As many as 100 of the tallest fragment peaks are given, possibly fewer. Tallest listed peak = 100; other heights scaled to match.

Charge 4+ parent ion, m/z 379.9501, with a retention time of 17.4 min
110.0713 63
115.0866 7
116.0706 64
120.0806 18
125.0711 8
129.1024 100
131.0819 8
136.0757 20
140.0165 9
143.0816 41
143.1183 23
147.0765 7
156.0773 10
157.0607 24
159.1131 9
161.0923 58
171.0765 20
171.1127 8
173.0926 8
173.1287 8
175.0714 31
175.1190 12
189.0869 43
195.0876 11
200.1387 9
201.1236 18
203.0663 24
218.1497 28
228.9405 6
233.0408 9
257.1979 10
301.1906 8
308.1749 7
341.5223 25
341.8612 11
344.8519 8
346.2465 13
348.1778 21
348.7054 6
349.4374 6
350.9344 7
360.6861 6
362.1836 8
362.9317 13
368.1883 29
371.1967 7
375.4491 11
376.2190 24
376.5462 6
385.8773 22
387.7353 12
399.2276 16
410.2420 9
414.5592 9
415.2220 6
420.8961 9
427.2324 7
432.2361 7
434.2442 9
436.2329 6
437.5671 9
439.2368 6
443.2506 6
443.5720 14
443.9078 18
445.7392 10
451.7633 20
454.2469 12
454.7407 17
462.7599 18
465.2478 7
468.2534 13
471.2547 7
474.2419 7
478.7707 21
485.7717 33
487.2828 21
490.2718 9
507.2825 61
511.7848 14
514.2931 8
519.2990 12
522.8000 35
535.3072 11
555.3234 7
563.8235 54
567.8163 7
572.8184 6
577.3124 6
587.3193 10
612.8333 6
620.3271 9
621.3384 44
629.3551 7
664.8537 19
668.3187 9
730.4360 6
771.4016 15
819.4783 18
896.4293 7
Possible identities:
1. STSDLGHCEKIKKA (prob. 0.99)
Modifications: none
Explained intensity: 34%
Backbone bonds with an ion: 8 of 13
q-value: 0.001
Protein match: Bifunctional phosphoribosylaminoimidazole carboxylase/phosphoribosylaminoimidazole succinocarboxamide synthetase (PAICS, P22234)
Neutral mass: 1515.771 Da
Residues the ladder does not order: S1-T2, C8-I11, K13-A14
Fragment annotation:
ion	m/z
Imm-H	110.07
a2	161.09
b2-H2O	171.08
b2	189.09
y2-H2O	200.14
y2-NH3	201.12
y2	218.15
internal LGH	308.17
y3	346.25
precursor-H2O^4	375.45
y10^3	376.22
y7^2	410.24
y11^3	414.56
y12^3	443.57
y12^3 iso1	443.91
internal CEKI	474.24
y8^2	478.77
y9^2	507.28
y10^2	563.82
y11^2	621.34
y12^2	664.85
y7	819.48

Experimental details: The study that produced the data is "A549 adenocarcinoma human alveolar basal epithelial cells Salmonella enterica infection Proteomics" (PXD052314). The study's record names Escherichia coli and Homo sapiens. Sample details: strain: A549; material: cells. These are peptides measured without any protease digest. Precursors were fragmented using HCD; instrument: Orbitrap Exploris 480.